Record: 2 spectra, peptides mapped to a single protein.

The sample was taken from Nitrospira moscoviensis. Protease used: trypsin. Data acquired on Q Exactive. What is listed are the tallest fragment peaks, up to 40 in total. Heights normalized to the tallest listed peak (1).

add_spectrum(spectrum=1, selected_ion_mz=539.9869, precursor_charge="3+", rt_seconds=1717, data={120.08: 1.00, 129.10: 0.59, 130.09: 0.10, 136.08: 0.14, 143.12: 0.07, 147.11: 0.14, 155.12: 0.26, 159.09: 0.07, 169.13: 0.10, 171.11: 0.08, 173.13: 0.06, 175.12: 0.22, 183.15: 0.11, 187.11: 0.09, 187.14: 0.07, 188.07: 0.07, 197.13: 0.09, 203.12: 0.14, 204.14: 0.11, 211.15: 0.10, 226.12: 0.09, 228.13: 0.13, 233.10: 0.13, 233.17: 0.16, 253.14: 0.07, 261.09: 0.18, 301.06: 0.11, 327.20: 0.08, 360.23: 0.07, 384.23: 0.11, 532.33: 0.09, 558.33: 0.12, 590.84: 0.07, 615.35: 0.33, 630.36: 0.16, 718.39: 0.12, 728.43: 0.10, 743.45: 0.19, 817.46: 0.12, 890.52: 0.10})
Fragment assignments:
- 120.08: imm(F)
- 129.10: y1-H2O
- 130.09: y1-NH3
- 143.12: int(IG-CO)
- 147.11: y1
- 171.11: int(IG)
- 183.15: int(PI-CO)
- 187.11: y2-NH3
- 204.14: y2
- 211.15: int(PI)
- 360.23: y4
- 558.33: y6
- 615.35: y7
- 630.36: b6
- 728.43: y8
- 743.45: b7
- 890.52: b8
Ranking:
1) KPIGSFIFLGPTGVGK, probability 0.99

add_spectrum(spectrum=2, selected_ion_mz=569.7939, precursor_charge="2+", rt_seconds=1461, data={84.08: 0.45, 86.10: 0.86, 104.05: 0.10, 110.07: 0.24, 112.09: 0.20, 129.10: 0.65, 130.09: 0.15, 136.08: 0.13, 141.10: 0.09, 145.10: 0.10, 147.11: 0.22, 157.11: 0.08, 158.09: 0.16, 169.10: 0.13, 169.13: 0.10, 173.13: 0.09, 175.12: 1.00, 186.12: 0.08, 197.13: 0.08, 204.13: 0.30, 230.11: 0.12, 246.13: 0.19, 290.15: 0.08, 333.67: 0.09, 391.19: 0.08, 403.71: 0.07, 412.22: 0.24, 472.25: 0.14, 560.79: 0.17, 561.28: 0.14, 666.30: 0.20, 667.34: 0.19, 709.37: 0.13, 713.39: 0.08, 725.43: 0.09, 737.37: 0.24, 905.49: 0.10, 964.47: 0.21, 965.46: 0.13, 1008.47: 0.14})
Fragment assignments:
- 86.10: imm(L/I)
- 112.09: imm(R-NH3)
- 136.08: imm(Y)
- 157.11: y1-H2O
- 158.09: y1-NH3
- 173.13: a2
- 175.12: y1
- 290.15: y2
- 391.19: y3
- 403.71: y6-NH3(2+)
- 412.22: y6(2+)
- 472.25: b4
- 560.79: precursor-H2O(2+)
- 561.28: precursor-NH3(2+)
- 667.34: y5
- 964.47: b8
- 1008.47: y8-NH3
Ranking:
1) LSDRYITDR, probability 0.99

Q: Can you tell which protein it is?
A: Negative regulator of genetic competence ClpC/MecB (clpC, A0A0K2GD33).

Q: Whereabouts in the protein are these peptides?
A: LSDRYITDR (374-382), KPIGSFIFLGPTGVGK (533-548).

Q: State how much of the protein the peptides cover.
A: 25 of 808 residues covered (3%).